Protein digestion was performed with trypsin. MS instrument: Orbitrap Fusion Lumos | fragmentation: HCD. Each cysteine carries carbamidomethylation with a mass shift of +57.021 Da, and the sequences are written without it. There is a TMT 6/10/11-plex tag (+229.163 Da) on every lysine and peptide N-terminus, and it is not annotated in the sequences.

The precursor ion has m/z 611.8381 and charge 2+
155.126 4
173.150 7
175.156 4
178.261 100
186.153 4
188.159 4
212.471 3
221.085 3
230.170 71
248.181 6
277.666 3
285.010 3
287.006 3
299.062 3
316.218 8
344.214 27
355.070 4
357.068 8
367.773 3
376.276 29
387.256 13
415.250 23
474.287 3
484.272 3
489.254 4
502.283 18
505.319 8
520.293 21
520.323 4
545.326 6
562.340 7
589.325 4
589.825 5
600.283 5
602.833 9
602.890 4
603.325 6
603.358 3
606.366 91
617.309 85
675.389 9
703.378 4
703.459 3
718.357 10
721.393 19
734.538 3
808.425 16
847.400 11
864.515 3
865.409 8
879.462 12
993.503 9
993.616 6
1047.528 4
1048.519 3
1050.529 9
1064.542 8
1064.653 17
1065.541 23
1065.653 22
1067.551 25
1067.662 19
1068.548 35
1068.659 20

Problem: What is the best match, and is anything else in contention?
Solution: NASN[Deamidated]TEK 99%

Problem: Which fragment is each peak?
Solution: tag ion at 230.170; a1 at 316.218; b1 at 344.214; y1 at 376.276; a2 at 387.256; b2 at 415.250; a3 at 474.287; b3-H2O at 484.272; b3 at 502.283; y2 at 505.319; b4-NH3 at 600.283; prec-H2O 2+ at 602.833; prec-NH3 2+ at 603.325; y3 at 606.366; b4 at 617.309; y4-H2O at 703.378; b5 at 718.357; y4 at 721.393; y5 at 808.425; b6 at 847.400; y6 at 879.462